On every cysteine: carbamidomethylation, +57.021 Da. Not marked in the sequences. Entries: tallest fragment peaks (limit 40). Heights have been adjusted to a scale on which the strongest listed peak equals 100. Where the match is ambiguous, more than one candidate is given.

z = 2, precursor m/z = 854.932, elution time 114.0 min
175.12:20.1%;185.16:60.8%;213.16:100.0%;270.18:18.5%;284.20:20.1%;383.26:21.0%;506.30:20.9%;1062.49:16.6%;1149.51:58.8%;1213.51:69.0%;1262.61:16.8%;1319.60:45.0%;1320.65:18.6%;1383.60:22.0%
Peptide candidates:
* VLLGLSDNM(+15.99)EDAFLR | 0.90
Formula: C74H121N19O25S
Calculated monoisotopic mass: 1707.8502 Da
Protein: Uncharacterized protein (CHLRE_17g700250v5, A0A2K3CNV8)
Protein's organism: Chlamydomonas reinhardtii
Assignments: y1 = 175.12 | y4 = 506.30 | y10 = 1213.51 | y12 = 1383.60 | b2 = 213.16 | b4 = 383.26 | y10-64 = 1149.51 | a2 = 185.16 | int. LLG = 284.20

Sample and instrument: Source organism: Chlamydomonas reinhardtii. Conditions of this sample: material: soluble secretome of mating gametes; extract: SDS-PAGE gel slice, tryptic digest. enzyme=trypsin. Recorded on Orbitrap Fusion.